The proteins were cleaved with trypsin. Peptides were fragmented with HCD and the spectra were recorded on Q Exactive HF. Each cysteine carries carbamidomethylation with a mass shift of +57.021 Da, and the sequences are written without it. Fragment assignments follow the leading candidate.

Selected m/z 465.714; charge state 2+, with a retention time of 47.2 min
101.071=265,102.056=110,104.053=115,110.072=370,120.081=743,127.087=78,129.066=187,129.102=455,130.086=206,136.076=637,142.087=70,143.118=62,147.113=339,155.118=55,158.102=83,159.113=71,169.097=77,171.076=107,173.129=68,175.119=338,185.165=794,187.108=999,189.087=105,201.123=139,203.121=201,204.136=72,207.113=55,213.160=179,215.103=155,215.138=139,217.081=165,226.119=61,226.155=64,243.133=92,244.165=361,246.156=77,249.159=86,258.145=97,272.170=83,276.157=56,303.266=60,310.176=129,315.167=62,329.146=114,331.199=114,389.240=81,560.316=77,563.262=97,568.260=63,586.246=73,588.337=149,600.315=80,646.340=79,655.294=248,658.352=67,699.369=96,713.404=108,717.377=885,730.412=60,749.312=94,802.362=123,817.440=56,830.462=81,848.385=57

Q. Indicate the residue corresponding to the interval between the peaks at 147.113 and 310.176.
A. Measured gap 163.063 versus residue mass 163.063: a match to tyrosine (Y).

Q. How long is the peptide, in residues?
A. Number of residues: 8.

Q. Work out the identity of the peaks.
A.
mz,ion
147.113,y1+
310.176,y2+
568.260,y4+
655.294,y5+
802.362,y6+
129.066,b2+
129.102,y1-H2O+
130.086,y1-NH3+
101.071,a2+
102.056,immonium E
120.081,immonium F
136.076,immonium Y

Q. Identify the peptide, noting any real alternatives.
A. GAFSEEYK
Est. probability: 0.99

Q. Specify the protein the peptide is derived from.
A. 2',3'-cyclic-nucleotide 3'-phosphodiesterase (CNP, P09543), residues 94 to 101.